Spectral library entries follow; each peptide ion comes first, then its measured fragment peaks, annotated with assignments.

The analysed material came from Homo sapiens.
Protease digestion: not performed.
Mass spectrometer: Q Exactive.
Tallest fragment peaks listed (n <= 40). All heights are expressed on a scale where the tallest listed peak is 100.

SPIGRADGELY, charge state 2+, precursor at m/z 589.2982
120.077;6  129.102;7  136.076;23(Y immonium)  157.097;6(a2)  165.055;9  182.081;23(y1)  185.093;8(b2)  253.085;12  295.165;8(y2)  308.172;4
331.098;10  388.183;4  391.208;4  490.278;12  492.803;5  506.671;5  525.268;8  697.361;10(b7)  699.344;4  724.338;8
754.378;4(b8)  794.368;7  796.395;7  812.404;4  855.431;13(a9)  865.414;5(b9-H2O)  876.416;5  880.418;17(y8)  883.427;100(b9)  908.449;4
909.469;4  968.520;10(a10)  969.497;4  976.482;4(y9-NH3)  977.464;5  978.472;13  993.490;17(y9)  996.509;32(b10)  1076.535;6  1159.538;4
Conf.: 0.99

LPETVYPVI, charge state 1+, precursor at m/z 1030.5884
152.056;5  197.128;5  226.118;5  310.139;9(PET-H2O internal)  328.153;6(PET internal)  328.223;10(y3)  355.161;13  364.186;9(TVY internal)  427.221;9(PETV internal)  441.233;5(b4)
454.231;17  477.271;7  491.289;25(y4)  512.308;13(a5)  518.222;12  522.293;16(b5-H2O)  540.303;28(b5)  546.256;10  567.314;13  572.274;5
589.300;9  590.283;19(PETVY internal)  603.277;13  617.293;44  625.321;7  675.373;31(a6)  685.358;23(b6-H2O)  688.365;21  698.357;11  702.382;18
703.368;53(b6)  716.362;23  730.377;100  800.406;4  803.395;9  899.488;9(b8)  900.468;4  950.467;5  966.554;12  968.469;71
Conf.: 0.99

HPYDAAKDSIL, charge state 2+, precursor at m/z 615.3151
129.102;16  136.076;9(Y immonium)  173.129;9  182.081;8  209.103;8  233.128;13  233.149;8  235.119;87(b2)  376.151;10(PYD internal)  380.173;13(b3-H2O)
449.705;9(b8^2+)  462.247;17  493.223;14(b9^2+)  517.758;12  540.757;10(b10-H2O^2+)  546.783;12(y10^2+)  575.335;39(y5)  637.272;16(b6-H2O)  655.288;22(b6)  672.314;14
689.371;14  765.371;20(b7-H2O)  832.436;12(y8)  864.406;10  880.397;54(b8-H2O)  898.413;13(b8)  921.511;47  933.476;37  943.456;8  949.416;15
961.465;15  967.431;58(b9-H2O)  995.501;14(y9)  1052.516;100  1070.526;32(a10)  1092.556;32(y10)  1098.517;15(b10)  1211.601;95  1228.610;56  1230.642;8
Conf.: 0.99

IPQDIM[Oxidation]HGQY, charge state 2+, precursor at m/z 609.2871
136.075;3(Y immonium)  183.149;7(a2)  186.088;6(GQ internal)  211.144;5(b2)  226.118;10(PQ internal)  239.095;3  292.129;3(y2-H2O)  293.111;4(y2-NH3)  341.145;6(PQD internal)  355.070;15
454.234;4(b4)  504.219;12(y4)  543.735;4(y9-H2O^2+)  601.262;4(PQDIM[Oxidation] internal)  651.255;6(y5)  674.326;3  698.294;5  738.322;9(PQDIM[Oxidation]H internal)  764.340;4(y6)  795.343;12
812.369;6  815.368;9(y7-CH4SO)  859.411;8  879.364;22(y7)  895.409;11  908.423;5(b8)  923.410;36  926.406;8  943.432;6  989.409;7(y8-H2O)
990.404;13(y8-NH3)  1007.422;10(y8)  1023.452;7  1036.482;6(b9)  1040.482;43(y9-CH4SO)  1058.468;4  1069.446;4  1087.458;20(y9-NH3)  1104.478;100(y9)  1153.558;6
Conf.: 0.99